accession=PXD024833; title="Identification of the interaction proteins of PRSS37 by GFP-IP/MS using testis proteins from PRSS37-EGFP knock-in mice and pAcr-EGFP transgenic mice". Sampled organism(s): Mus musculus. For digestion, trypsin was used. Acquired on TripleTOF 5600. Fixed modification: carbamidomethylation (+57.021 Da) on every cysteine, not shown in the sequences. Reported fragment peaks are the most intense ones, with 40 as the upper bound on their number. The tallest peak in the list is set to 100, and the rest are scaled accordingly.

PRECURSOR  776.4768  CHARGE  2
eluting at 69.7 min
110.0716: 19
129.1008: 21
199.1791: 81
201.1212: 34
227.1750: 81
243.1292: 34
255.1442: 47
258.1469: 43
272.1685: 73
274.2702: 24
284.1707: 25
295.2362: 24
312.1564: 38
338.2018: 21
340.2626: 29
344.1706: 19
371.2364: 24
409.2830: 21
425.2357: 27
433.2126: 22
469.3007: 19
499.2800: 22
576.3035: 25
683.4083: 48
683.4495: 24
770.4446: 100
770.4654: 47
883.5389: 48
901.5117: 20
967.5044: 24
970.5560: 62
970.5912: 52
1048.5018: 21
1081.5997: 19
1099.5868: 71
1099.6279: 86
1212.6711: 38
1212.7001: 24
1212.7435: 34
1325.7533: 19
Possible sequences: {"LLLLESISGLLQPR": "99%"}
Formula: C71H126N18O20 | Precursor mass error: -0.3 ppm | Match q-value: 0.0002 | From protein: Proline-, glutamic acid- and leucine-rich protein 1 (Pelp1, Q9DBD5) | Location: 35-48 | Protein's organism: Mus musculus | Neutral mass: 1550.939 Da | Residues the ladder does not order: G9-Q12, P13-R14
Explained peaks:
199.1791 a2
201.1212 internal SI
227.1750 b2
255.1442 y2-NH3
272.1685 y2
340.2626 b3
469.3007 internal LLLE
683.4083 y6
770.4446 y7
883.5389 y8
970.5560 y9
1081.5997 y10-H2O
1099.6279 y10
1212.7001 y11
1325.7533 y12